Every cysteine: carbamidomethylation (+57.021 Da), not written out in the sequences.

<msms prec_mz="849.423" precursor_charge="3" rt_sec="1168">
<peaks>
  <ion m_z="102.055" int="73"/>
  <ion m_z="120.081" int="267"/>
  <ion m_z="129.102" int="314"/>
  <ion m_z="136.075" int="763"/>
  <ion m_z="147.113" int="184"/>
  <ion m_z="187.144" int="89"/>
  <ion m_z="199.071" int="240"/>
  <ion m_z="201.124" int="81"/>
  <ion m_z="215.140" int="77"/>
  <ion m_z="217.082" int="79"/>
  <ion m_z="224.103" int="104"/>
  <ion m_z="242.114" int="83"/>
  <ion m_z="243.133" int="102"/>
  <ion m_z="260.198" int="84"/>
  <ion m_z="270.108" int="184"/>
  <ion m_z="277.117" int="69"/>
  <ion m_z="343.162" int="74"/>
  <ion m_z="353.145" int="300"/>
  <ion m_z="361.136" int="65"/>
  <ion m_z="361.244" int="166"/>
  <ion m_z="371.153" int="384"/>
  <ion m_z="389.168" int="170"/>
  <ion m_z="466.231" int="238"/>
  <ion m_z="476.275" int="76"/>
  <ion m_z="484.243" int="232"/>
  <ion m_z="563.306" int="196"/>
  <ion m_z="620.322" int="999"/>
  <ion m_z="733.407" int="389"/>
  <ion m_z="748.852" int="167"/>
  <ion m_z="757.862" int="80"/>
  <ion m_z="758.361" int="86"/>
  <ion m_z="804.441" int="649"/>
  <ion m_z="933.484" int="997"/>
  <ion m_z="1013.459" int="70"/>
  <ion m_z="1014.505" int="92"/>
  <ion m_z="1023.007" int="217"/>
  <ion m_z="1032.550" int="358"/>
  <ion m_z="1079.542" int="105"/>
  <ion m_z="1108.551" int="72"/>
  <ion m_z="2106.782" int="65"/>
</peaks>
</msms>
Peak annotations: {"y1 +K": 147.113, "y2 +I": 260.198, "y3 +T": 361.244, "y4 +D": 476.275, "y5 +S": 563.306, "y6 +G": 620.322, "y7 +L": 733.407, "y8 +A": 804.441, "y9 +E": 933.484, "y10 +V": 1032.550, "y18(2+)": 1023.007, "y19(2+) +I": 1079.542, "b2 +ES": 217.082, "b4 +AT": 389.168, "b10": 1108.551, "b13(2+) +ENY": 757.862, "y1-18": 129.102, "y18-17(2+)": 1014.505, "b2-18": 199.071, "b3-18": 270.108, "b4-18": 371.153, "b5-18": 484.243, "b13-18(2+)": 748.852, "a1": 102.055, "int. TI-28": 187.144, "int. TI": 215.140, "int. IE": 243.133, "int. FE": 277.117, "int. GSDT": 361.136, "immonium F": 120.081, "immonium Y": 136.075, "b13(2+) iso1": 758.361}
Best hit: ESATIETTKFENYVEALGSDTIK, probability 0.99
Mods: none; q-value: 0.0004; Protein match: Major vault protein beta (mvpB, P54659); Residues: 772-794

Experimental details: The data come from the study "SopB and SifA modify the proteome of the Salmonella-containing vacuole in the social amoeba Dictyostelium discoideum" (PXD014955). The study's record names Dictyostelium discoideum and Salmonella enterica subsp. enterica serovar Typhimurium str. 14028S. Experimental condition: fraction: gel slice 3. The proteins were cleaved with trypsin. Precursors were fragmented using HCD; instrument: Q Exactive.